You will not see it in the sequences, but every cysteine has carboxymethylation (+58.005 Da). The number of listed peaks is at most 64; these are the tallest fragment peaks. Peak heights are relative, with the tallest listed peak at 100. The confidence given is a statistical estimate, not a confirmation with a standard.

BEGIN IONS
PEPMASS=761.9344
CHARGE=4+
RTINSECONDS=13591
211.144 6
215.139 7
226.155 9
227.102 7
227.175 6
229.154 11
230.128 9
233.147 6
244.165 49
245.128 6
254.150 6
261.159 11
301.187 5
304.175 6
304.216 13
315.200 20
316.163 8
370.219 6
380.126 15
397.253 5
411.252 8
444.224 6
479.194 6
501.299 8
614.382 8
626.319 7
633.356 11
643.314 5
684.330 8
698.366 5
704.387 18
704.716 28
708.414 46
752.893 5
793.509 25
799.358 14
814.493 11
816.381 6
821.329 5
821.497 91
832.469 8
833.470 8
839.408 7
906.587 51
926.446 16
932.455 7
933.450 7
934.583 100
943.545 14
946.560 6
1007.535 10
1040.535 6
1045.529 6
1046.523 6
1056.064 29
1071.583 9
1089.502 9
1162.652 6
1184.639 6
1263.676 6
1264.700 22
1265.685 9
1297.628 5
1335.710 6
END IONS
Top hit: VNRPALGILPPENFVDKLQESLLSVAPK
Chance of being right: 90%
Could also be: none
Modifications: none
Calculated monoisotopic mass: 3043.7070 Da
Share of listed intensity explained: 60%
From protein: 4-aminobutyrate aminotransferase, mitochondrial (ABAT, A0A5F4WKJ6)
Specificity: one end was not made by the enzyme
Order not shown by the fragments: V1-R3, P4-G7, P11-Q19, S21-L22, S24-V25, P27-K28
Fragment matches: 211.14 is internal LP; 226.16 is y2-H2O; 227.10 is internal PE; 227.18 is internal IL; 244.17 is y2; 315.20 is y3; 370.22 is b3; 411.25 is b8^2; 501.30 is y5; 614.38 is y6; 684.33 is internal PPENFV; 704.39 is y19^3; 704.72 is y19^3 isotope; 708.41 is b7; 814.49 is y8; 821.50 is b8; 906.59 is a9; 934.58 is b9; 943.55 is y9; 1007.54 is y18^2; 1056.06 is y19^2

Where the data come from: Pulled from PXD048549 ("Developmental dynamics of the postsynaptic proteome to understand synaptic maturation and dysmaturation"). Species in the dataset: Callithrix jacchus and Mus musculus. Experimental condition: health: normal; time: adult; extract: postsynaptic density fraction. The digestion used trypsin. Fragmentation was carried out by HCD, with Q Exactive HF-X as the instrument.